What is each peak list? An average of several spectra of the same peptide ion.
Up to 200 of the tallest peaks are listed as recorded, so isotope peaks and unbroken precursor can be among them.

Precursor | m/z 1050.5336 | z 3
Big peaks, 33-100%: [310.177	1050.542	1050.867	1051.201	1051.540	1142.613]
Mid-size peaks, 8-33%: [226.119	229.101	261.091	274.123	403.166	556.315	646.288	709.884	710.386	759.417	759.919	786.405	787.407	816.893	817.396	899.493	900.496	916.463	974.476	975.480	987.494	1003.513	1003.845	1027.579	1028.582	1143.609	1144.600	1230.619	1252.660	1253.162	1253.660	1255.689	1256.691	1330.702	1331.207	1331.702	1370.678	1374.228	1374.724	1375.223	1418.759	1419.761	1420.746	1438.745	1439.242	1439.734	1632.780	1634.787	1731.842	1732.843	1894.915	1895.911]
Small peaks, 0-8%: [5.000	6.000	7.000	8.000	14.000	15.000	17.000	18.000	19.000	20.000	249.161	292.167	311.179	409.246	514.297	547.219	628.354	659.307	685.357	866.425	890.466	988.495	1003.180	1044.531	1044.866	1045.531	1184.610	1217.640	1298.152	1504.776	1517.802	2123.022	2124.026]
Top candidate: AAMESGVATRPIADFDVYIDKLTEFVYK
P(correct): 99%
Modifications: none
Monoisotopic mass: 3148.5791 Da
Cleavages seen: 20 of 27
Peak annotations:
261.091: int(ME)
274.123: b3
292.167: y2-H2O
310.177: y2
311.179: y2 isotope
403.166: b4
409.246: y3
514.297: y8^2
547.219: b6
556.315: y4
628.354: y10^2
646.288: b7
659.307: int(PIADFD)
685.357: y5
709.884: y11^2
710.386: y11^2 isotope
759.417: y12^2
759.919: y12^2 isotope
786.405: y6
787.407: y6 isotope
816.893: b16^2
817.396: b16^2 isotope
866.425: b17^2
890.466: y14^2
899.493: y7
900.496: y7 isotope
974.476: b10
975.480: b10 isotope
1003.180: y26^3
1003.513: y26^3 isotope
1003.845: y26^3 2nd isotope
1027.579: y8
1028.582: y8 isotope
1044.531: precursor-H2O^3
1044.866: precursor-H2O^3 isotope
1050.542: precursor^3
1050.867: precursor^3 isotope
1051.201: precursor^3 2nd isotope
1051.540: precursor^3 3rd isotope
1142.613: y9
1143.609: y9 isotope
1144.600: y9 2nd isotope
1184.610: b12
1252.660: y21^2
1253.162: y21^2 isotope
1253.660: y21^2 2nd isotope
1330.702: y23^2
1331.207: y23^2 isotope
1331.702: y23^2 2nd isotope
1370.678: b14
1374.228: y24^2
1374.724: y24^2 isotope
1375.223: y24^2 2nd isotope
1418.759: y11
1419.761: y11 isotope
1420.746: y11 2nd isotope
1438.745: y25^2
1439.242: y25^2 isotope
1439.734: y25^2 2nd isotope
1632.780: b16
1731.842: b17
1732.843: b17 isotope
1894.915: b18
1895.911: b18 isotope
2123.022: b20
2124.026: b20 isotope

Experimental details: The sample comes from Escherichia coli. Note that fragmentation was by HCD.